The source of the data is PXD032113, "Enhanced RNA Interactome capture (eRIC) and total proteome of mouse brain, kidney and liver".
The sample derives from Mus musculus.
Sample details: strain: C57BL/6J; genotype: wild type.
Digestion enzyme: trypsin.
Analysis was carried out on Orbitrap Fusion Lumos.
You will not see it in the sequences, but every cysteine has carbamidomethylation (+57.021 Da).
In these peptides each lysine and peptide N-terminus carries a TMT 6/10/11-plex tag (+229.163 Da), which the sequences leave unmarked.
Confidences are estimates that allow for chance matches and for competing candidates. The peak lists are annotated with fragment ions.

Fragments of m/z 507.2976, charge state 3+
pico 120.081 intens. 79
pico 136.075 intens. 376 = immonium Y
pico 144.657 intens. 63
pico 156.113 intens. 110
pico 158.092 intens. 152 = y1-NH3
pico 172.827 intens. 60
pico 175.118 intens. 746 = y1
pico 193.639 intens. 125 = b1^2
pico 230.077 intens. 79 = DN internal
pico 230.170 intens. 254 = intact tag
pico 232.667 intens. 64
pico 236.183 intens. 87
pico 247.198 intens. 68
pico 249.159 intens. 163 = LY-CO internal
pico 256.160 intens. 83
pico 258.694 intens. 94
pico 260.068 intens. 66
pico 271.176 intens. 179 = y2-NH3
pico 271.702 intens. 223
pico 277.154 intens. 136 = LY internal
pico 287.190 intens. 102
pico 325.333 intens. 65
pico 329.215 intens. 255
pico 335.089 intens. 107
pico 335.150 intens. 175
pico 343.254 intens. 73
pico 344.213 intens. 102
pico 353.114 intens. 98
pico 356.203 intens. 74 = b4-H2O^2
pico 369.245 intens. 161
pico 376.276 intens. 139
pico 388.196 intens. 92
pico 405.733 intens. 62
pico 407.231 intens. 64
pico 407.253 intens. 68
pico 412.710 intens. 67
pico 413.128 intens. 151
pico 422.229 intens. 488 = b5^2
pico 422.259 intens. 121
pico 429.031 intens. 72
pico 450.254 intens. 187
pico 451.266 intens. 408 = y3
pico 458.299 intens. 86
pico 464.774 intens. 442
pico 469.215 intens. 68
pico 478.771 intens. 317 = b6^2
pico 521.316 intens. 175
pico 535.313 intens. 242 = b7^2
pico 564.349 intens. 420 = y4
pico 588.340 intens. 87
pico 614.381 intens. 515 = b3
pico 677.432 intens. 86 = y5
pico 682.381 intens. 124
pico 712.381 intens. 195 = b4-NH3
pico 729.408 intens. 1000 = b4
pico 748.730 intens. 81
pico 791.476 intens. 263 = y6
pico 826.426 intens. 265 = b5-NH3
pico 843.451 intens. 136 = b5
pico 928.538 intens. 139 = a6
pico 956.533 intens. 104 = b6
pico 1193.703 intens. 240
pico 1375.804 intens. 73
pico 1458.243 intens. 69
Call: RLDDNLLYLR
Posterior probability: 99%
Calculated mass: 1518.8721 Da
Precursor mass error: -0.8 ppm
Bonds covered: 7 of 9
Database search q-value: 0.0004
Taxon: Mus musculus
Order not shown by the fragments: L2-D3, Y8-L9